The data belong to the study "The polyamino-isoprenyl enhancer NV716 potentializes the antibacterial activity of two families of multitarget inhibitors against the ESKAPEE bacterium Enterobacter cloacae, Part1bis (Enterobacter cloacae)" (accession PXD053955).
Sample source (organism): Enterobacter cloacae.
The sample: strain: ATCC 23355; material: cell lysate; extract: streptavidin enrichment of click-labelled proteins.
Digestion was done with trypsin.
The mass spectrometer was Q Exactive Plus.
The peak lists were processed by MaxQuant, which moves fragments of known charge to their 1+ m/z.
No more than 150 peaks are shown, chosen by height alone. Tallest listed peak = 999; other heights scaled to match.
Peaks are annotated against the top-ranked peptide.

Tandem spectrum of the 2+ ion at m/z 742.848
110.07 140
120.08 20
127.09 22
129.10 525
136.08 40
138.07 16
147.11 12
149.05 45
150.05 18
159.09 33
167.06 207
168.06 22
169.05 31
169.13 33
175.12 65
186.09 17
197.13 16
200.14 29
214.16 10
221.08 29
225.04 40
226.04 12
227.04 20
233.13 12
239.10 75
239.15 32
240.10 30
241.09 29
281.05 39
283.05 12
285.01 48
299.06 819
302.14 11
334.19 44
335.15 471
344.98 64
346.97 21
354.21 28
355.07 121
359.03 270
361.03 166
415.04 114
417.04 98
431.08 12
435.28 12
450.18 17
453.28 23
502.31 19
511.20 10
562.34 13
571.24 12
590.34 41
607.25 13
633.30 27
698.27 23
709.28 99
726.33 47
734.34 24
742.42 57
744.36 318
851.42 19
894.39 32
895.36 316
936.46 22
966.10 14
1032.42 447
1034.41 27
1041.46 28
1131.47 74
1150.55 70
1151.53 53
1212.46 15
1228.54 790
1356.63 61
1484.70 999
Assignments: 175.12 y1, 335.15 y2, 450.18 y3, 709.28 y5, 895.36 y6, 1032.42 y7, 1228.54 y9, 1356.63 y10, 354.21 b4, 453.28 b5, 590.34 b6, 1150.55 b10, 239.15 b3-H2O, 435.28 b5-H2O, 734.34 precursor-NH3 2+, 334.19 int(PVH), 110.07 immonium H, 159.09 immonium W
Proposed peptide: GAKPVHWC(cam)VDC(cam)R
Posterior probability: 99%
Molecular formula: C63H97N21O17S2
Monoisotopic mass: 1483.6813 Da
Matched intensity: 36%
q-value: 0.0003
Protein: Isoleucine--tRNA ligase (ileS, A0A7H8U9I7)
Location: 181-192
Neutral mass: 1483.681 Da
Residues whose order the peaks leave open: G1-A2, C8-V9